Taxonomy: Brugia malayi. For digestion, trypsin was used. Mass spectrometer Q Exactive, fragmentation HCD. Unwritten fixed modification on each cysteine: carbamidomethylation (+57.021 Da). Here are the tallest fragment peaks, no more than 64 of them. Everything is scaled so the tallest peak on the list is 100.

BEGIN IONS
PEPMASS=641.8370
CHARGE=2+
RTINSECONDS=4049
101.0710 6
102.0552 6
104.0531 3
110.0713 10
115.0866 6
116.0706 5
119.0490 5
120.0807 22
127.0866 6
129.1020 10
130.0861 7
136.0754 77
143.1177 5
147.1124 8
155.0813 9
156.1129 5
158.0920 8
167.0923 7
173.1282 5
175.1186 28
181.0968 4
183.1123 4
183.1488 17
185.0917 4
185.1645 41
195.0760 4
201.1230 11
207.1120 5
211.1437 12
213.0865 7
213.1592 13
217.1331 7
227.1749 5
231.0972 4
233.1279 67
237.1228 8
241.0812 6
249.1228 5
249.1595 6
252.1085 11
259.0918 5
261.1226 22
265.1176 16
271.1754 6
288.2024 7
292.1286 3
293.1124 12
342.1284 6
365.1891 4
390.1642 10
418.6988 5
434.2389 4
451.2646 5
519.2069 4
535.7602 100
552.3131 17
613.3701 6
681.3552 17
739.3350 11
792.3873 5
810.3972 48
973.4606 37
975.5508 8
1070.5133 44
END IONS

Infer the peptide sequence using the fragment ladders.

Given a precursor m/z of 641.8370 and a charge of 2+, the neutral mass equals 1281.659 Da.

y ladder from the C-terminus, baseline water + proton = 19.018:
y1 175.1186: +156.1008 = R
y2 288.2024: +113.0838 = L/I
y3 451.2646: +163.0622 = Y
y4 552.3131: +101.0485 = T
y5 681.3552: +129.0421 = E
y6 810.3972: +129.0420 = E
y7 973.4606: +163.0634 = Y
y8 1070.5133: +97.0527 = P
How far from the last y ion to MH+? 212.15 = maybe L/I + V; order not shown

These singly charged ions give only part of the sequence: [gap 212.15]PYEETYLR. Leu and Ile weigh the same, so both are written L.

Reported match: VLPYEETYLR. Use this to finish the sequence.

VL accounts for the 212.15 gap (calc. 212.152).
Calculated mass 1281.661 Da; observed 1281.659 Da.

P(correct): 0.99
Ions assigned: 535.7602: y8^2+ | 136.0754: immonium Y | 233.1279: int(PY-CO) | 810.3972: y6 | 1070.5133: y8 | 185.1645: a2 | 973.4606: y7 | 175.1186: y1 | 261.1226: int(PY) | 681.3552: y5 | 552.3131: y4 | 183.1488: int(LP-CO) | 265.1176: int(TY) | 213.1592: b2 | 211.1437: int(LP) | 293.1124: int(YE) | 390.1642: int(PYE) | 237.1228: int(TY-CO) | 158.0920: y1-NH3 | 288.2024: y2 | 213.0865: int(ET-H2O) | 271.1754: y2-NH3 | 102.0552: immonium E | 241.0812: int(EE-H2O) | 259.0918: int(EE) | 451.2646: y3 | 792.3873: y6-H2O | 434.2389: y3-NH3 | 231.0972: int(ET) | 519.2069: int(PYEE)